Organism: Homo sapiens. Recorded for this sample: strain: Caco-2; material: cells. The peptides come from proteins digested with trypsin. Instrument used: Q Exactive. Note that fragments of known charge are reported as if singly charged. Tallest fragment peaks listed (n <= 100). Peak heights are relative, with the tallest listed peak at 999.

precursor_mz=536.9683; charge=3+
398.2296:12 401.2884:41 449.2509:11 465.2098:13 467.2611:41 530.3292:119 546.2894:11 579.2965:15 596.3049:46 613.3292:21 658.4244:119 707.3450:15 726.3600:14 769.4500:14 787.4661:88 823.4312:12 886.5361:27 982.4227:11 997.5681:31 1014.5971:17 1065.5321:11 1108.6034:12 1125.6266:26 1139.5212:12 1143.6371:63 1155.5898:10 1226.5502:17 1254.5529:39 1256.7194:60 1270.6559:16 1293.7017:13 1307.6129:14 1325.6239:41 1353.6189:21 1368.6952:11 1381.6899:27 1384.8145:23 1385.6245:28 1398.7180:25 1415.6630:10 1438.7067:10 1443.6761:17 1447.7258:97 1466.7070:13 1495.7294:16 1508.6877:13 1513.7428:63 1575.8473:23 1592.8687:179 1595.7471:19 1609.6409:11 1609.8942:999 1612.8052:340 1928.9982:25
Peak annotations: nothing assigned
Top candidate: not identified
Measured neutral mass: 1607.883 Da